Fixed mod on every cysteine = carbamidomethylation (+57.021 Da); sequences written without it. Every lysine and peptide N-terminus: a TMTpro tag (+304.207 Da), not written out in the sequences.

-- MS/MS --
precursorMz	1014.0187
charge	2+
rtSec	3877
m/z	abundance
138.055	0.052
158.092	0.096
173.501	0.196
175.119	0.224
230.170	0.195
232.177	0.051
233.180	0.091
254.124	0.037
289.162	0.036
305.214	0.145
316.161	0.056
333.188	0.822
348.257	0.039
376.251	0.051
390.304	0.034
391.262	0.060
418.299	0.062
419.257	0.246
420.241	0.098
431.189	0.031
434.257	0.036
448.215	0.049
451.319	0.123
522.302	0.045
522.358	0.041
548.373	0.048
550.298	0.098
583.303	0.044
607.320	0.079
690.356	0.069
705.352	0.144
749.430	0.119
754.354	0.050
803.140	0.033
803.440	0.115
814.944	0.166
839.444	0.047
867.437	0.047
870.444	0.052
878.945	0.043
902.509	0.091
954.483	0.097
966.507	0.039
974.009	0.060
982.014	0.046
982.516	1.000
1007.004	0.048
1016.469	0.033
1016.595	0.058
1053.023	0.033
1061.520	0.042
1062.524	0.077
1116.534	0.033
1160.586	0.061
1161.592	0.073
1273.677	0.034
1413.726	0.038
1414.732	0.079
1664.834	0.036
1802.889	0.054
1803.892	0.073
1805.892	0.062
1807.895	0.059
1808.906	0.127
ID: NMGM[+15.9949]IVINEGSLDGTR - near certain
Molecular formula: C77[13C]7H144N22[15N]2O29S2
Cleavages seen: 10 of 15
Source protein: Phospholipid-transporting ATPase (Atp8a1, A6JDA0)
Precursor neutral mass: 2026.023 Da
What each peak is:
mz,ion
175.12,y1
333.19,y3
448.22,y4
705.35,y7
1061.52,y10
1160.59,y11
1273.68,y12
419.26,b1
550.30,b2
607.32,b3
754.35,b4
867.44,b5
966.51,b6
158.09,y1-NH3
316.16,y3-NH3
431.19,y4-NH3
1413.73,y14-CH4SO
690.36,b4-CH4SO
803.44,b5-CH4SO
902.51,b6-CH4SO
391.26,a1
522.30,a2
839.44,a5
982.01,prec-CH4SO++
305.21,tag ion
1161.59,y11 13C

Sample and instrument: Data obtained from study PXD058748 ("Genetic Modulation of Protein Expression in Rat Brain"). Species sampled: Rattus norvegicus. The proteins had been digested by trypsin. Acquired on Orbitrap Fusion with HCD.